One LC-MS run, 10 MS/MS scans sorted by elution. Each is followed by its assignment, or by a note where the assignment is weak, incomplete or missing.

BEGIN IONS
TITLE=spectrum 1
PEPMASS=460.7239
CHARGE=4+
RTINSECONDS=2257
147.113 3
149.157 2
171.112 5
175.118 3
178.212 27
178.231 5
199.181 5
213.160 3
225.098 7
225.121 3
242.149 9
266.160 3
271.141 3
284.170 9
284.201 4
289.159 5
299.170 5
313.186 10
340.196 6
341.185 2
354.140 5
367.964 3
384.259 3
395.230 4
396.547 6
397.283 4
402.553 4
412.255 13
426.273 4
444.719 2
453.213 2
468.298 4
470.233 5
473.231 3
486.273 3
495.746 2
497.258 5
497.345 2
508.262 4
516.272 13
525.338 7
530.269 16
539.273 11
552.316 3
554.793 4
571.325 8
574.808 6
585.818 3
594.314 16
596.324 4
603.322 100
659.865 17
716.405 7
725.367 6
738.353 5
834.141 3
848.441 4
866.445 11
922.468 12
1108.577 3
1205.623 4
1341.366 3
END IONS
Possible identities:
1. SHEVK[GG]AEGYEVAHGGR (high, 90%)
Protein match: Serine/threonine-protein phosphatase 5 (PPP5C, P53041) | Organism: Homo sapiens
Fragment ions:
* 175.118 = y1
* 225.098 = b2
* 289.159 = y3
* 354.140 = b3
* 444.719 = y8 2+
* 453.213 = b4
* 473.231 = y9 2+
* 497.258 = y5
* 596.324 = y6
* 725.367 = y7

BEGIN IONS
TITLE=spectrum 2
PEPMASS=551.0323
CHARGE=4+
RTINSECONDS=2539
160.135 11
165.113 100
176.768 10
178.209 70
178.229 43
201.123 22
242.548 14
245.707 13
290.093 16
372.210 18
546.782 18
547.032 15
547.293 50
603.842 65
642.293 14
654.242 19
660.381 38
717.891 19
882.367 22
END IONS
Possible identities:
1. DLHDANTDLIGRHPK[GG]QEK (moderate, 75%)
2. DLHDANTDLIGRHPKQEK[GG] (very low, 15%)
Protein match: Monocarboxylate transporter 1 (SLC16A1, P53985) | Organism: Homo sapiens
Fragment ions (top candidate):
* 201.123 = a2
* 372.210 = y5 2+
* 546.782 = precursor-NH3 4+
* 547.032 = precursor-NH3 4+ isotope
* 547.293 = y8 2+
* 603.842 = y9 2+
* 660.381 = y10 2+
* 717.891 = y11 2+
* 882.367 = b8

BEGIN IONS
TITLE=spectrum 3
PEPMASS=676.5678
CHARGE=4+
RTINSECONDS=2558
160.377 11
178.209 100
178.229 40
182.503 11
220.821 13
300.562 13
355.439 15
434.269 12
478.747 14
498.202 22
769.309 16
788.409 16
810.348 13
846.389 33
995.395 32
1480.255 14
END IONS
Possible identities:
1. K[GG]ENAGAAEKAISVHSTPEGC[Carbamidomethyl]SSAC[Carbamidomethyl]K (very low, 30%)
2. KENAGAAEK[GG]AISVHSTPEGC[Carbamidomethyl]SSAC[Carbamidomethyl]K (very low, 25%)
Fragment ions (top candidate):
* 498.202 = y9 2+
* 769.309 = y7
* 810.348 = y15 2+
* 995.395 = y9

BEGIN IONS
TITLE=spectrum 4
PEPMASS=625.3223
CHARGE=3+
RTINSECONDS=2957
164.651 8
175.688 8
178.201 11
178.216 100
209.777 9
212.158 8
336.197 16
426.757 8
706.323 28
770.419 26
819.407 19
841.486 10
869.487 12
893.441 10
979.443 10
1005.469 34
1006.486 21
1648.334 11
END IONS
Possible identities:
1. KDNK[GG]VAVGELTDEDVK (low, 50%)
2. K[GG]DNKVAVGELTDEDVK (low, 40%)
Protein match: DNA replication licensing factor MCM2 (MCM2, P49736) | Organism: Homo sapiens
Fragment ions (top candidate):
* 706.323 = y6
* 770.419 = b6
* 819.407 = y7
* 841.486 = a7
* 869.487 = b7
* 1005.469 = y9

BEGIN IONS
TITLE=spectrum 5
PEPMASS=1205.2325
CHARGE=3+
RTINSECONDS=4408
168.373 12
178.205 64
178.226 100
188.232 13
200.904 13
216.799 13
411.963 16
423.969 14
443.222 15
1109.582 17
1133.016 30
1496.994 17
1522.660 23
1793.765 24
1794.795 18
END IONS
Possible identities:
1. EAK[GG]PGAAEPEVGVPSSLSPSSPSSSWTETDVEER (low, 60%)
Fragment ions:
* 443.222 = b3
* 1133.016 = y21 2+
* 1522.660 = y13
* 1793.765 = y16

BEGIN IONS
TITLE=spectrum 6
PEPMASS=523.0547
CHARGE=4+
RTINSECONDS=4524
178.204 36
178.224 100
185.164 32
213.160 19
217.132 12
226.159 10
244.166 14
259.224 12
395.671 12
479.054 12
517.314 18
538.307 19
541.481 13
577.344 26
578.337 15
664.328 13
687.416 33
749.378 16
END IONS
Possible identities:
1. LVHVAGPGPTGPIK[GG]IFPFK (low, 60%)
Fragment ions:
* 185.164 = a2
* 213.160 = b2
* 538.307 = y4
* 577.344 = b6

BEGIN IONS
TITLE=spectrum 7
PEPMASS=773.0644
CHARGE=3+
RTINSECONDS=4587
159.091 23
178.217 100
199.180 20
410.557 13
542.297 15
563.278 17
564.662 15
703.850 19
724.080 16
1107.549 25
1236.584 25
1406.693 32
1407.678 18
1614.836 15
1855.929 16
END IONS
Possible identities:
1. LLWEQLQGLESSK[GG]QAETSR (high, 90%)
Protein match: GRIP1-associated protein 1 (GRIPAP1, Q4V328) | Organism: Homo sapiens
Fragment ions:
* 159.091 = immonium W
* 199.180 = a2
* 542.297 = b4
* 563.278 = y5
* 703.850 = y12 2+
* 1107.549 = y9
* 1236.584 = y10
* 1406.693 = y12

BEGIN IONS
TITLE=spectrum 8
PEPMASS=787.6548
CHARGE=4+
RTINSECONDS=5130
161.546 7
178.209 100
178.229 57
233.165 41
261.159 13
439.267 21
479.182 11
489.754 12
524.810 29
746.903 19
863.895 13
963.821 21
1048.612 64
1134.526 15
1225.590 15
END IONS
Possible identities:
1. FIPVK[GG]PC[Carbamidomethyl]FYQNFSDEIPVEHQVLVK (low, 60%)
Fragment ions:
* 233.165 = a2
* 261.159 = b2
* 439.267 = b4-H2O
* 524.810 = y9 2+
* 746.903 = y13 2+
* 1048.612 = y9

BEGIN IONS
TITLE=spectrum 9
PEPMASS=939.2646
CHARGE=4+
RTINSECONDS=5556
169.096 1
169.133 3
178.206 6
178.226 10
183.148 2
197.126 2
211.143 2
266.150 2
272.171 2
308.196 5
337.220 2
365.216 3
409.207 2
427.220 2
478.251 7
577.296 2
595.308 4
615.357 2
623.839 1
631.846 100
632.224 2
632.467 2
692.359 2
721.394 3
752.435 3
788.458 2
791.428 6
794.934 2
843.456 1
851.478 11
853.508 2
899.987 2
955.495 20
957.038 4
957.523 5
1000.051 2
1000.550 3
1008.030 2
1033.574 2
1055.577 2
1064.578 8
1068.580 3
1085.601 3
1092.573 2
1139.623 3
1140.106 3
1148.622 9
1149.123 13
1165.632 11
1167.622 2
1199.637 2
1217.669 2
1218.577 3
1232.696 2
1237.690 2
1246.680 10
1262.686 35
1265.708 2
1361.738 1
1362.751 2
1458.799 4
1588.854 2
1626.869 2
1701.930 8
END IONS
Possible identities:
1. KPVAGALDVSFNK[GG]FIPLSEPAPVPPIPNEQQLAR (high, 85%)
Protein match: COP9 signalosome complex subunit 8 (COPS8, Q99627) | Organism: Homo sapiens
Fragment ions:
* 169.096 = int PA
* 183.148 = int IP-CO
* 211.143 = int IP
* 266.150 = int PAP
* 308.196 = b3-NH3
* 365.216 = int PAPV
* 427.220 = int PLSE
* 478.251 = y8 2+
* 595.308 = int PLSEPA
* 615.357 = y5
* 631.846 = y11 2+
* 721.394 = b13 2+
* 752.435 = b8
* 794.934 = b14 2+
* 851.478 = b15 2+
* 899.987 = b16 2+
* 955.495 = y8
* 1000.051 = b18 2+
* 1000.550 = b18 2+ isotope
* 1055.577 = b19-H2O 2+
* 1064.578 = b19 2+
* 1068.580 = y9
* 1085.601 = b11
* 1139.623 = b21-H2O 2+
* 1140.106 = b21-NH3 2+
* 1148.622 = b21 2+
* 1149.123 = b21 2+ isotope
* 1165.632 = y10
* 1199.637 = b12
* 1237.690 = b23-H2O 2+
* 1246.680 = b23 2+
* 1262.686 = y11
* 1361.738 = y12
* 1362.751 = y12 isotope
* 1458.799 = y13
* 1588.854 = b14
* 1701.930 = b15

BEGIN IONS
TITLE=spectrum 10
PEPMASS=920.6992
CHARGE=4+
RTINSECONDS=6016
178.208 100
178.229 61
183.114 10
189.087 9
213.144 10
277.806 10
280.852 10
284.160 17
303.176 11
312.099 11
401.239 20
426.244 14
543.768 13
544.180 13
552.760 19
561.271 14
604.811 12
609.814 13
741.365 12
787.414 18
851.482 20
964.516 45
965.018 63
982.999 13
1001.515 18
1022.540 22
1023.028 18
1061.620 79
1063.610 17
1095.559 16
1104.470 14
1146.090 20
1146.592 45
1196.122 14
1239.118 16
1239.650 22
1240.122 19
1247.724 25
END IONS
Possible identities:
1. STLVC[Carbamidomethyl]PDC[Carbamidomethyl]GNVSVTFDPFC[Carbamidomethyl]YLSVPLPISHK[GG]R (high, 90%)
Protein match: Ubiquitin carboxyl-terminal hydrolase 11 (USP11, P51784) | Organism: Homo sapiens
Fragment ions:
* 189.087 = b2
* 284.160 = b3-H2O
* 401.239 = b4
* 426.244 = y6 2+
* 544.180 = int PDC[Carbamidomethyl]GN
* 561.271 = b5
* 851.482 = y6
* 964.516 = y15 2+
* 965.018 = y15 2+ isotope
* 1061.620 = y8
* 1095.559 = y17 2+
* 1146.090 = y18 2+
* 1146.592 = y18 2+ isotope
* 1239.118 = y20 2+
* 1247.724 = y10

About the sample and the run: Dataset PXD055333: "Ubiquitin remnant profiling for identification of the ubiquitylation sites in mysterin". The sample was taken from Homo sapiens. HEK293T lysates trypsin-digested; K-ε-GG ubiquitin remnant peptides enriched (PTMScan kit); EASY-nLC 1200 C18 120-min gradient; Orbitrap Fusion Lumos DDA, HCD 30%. The sample: strain: HEK293T; material: cells; genotype: mysterin RING finger and ATPase mutant (H4014N/K2426A/K2775A) overexpression; extract: K-ε-GG ubiquitin remnant peptide enrichment. Peptides were generated by digestion with trypsin. MS/MS on Orbitrap Fusion Lumos, fragmentation by HCD.